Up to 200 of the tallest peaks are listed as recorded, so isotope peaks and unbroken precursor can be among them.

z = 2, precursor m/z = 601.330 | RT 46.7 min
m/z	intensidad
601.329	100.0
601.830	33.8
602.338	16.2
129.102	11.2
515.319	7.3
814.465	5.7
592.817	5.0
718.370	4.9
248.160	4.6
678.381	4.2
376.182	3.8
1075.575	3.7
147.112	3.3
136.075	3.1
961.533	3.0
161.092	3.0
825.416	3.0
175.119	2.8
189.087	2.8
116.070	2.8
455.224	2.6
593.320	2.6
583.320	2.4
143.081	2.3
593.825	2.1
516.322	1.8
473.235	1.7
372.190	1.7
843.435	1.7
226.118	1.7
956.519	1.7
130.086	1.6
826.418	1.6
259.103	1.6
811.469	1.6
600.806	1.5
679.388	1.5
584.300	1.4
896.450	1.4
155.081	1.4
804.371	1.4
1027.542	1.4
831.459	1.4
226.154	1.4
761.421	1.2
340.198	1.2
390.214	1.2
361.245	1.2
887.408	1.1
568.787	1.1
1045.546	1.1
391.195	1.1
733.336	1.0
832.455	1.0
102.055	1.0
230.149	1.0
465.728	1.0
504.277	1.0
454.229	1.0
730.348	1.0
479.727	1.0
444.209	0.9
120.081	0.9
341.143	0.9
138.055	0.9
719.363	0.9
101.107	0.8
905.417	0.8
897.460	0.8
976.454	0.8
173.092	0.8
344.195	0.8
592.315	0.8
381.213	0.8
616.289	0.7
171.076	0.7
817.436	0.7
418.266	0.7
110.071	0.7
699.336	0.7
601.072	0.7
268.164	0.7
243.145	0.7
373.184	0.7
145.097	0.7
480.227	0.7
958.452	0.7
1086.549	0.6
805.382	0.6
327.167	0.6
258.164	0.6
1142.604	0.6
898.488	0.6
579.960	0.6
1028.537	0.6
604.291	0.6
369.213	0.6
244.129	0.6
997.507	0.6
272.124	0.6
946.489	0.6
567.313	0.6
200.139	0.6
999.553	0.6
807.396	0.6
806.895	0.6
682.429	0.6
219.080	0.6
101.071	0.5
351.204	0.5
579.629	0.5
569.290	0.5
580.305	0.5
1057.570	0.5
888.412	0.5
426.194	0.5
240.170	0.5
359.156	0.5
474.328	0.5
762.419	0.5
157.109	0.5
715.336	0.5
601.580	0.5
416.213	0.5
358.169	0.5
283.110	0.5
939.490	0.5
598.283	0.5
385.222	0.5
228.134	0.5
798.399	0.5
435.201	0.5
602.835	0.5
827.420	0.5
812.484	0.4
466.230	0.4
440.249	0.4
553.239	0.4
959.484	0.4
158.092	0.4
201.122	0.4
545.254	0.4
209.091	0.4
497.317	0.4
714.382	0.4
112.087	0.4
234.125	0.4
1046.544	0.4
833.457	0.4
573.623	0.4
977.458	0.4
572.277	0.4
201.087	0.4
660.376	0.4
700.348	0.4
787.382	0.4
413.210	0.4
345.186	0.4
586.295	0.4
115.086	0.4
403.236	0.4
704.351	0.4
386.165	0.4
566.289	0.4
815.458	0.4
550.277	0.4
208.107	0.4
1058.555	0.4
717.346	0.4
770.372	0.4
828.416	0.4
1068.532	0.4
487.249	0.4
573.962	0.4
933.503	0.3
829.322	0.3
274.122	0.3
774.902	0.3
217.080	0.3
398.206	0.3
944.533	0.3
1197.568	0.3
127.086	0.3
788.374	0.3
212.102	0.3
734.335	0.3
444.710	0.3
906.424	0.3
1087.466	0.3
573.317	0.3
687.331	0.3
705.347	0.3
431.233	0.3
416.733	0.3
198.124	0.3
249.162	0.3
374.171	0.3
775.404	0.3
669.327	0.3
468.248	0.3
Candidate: RVELALESER - high, 90%
Mods: none | Elemental formula: C50H88N16O18 | Bonds covered: 8 of 9
Labelled peaks: 102.055 E immonium | 112.087 R-NH3 immonium | 157.109 y1-H2O+ | 158.092 y1-NH3+ | 175.119 y1+ | 373.184 y3-H2O+ | 374.171 y3-NH3+ | 385.222 b3+ | 391.195 y3+ | 592.315 precursor-H2O++ | 592.817 precursor-NH3++ | 593.320 precursor-NH3++ iso1 | 593.825 precursor-NH3++ iso2 | 601.329 precursor++ | 601.830 precursor++ iso1 | 616.289 y5-NH3+ | 682.429 b6+ | 687.331 y6-NH3+ | 704.351 y6+ | 811.469 b7+ | 817.436 y7+ | 898.488 b8+ | 946.489 y8+ | 999.553 a9+ | 1027.542 b9+ | 1028.537 b9+ iso1 | 1045.546 y9+ | 1046.544 y9+ iso1
Looks chimeric with: STTDKAEATAM[Oxidation]YPGITK (3+, m/z 600.96): 147.112 y1+ | 189.087 b2+ | 248.160 y2+ | 361.245 y3+ | 418.266 y4+ | 515.319 y5+ | 604.291 b6+ | 678.381 y6+ | 733.336 b7+ | 804.371 b8+ | 825.416 y7+ | 896.450 y8+ | 905.417 b9+ | 976.454 b10+ | 997.507 y9+

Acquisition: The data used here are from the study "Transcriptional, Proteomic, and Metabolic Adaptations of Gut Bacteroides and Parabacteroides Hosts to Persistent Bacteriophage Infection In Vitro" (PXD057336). The digest was prepared with trypsin. The mass spectrometer used was Orbitrap Exploris 480, with HCD as the fragmentation method.